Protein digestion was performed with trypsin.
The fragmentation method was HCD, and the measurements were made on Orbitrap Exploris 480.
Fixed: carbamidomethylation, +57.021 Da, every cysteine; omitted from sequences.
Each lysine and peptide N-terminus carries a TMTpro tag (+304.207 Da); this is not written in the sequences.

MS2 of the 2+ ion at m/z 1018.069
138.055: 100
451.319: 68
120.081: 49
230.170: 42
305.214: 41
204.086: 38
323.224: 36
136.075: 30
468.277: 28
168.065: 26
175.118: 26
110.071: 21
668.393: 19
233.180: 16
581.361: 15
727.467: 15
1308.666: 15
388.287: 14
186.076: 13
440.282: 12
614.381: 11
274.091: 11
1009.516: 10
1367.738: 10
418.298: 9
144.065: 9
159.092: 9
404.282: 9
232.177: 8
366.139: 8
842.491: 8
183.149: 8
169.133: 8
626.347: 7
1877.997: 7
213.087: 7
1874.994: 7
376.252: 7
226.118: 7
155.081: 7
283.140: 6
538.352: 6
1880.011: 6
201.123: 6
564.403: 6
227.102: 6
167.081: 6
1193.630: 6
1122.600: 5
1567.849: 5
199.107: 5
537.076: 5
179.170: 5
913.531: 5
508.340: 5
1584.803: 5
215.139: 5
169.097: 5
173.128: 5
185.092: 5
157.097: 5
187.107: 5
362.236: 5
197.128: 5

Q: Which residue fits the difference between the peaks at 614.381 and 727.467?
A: Gap: 113.086 | Match: leucine or isoleucine (L/I) | Residue mass: 113.084

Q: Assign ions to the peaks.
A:
451.32: y1
614.38: y2
727.47: y3
842.49: y4
913.53: y5
1367.74: y9
1567.85: y11
468.28: b1
581.36: b2
668.39: b3
1009.52: b6
1122.60: b7
1193.63: b8
1308.67: b9
1584.80: b11
440.28: a1
136.08: Imm-Y
305.21: cleaved tag

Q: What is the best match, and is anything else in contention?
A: YISPDQ(deam)LADLYK (confidence 0.85)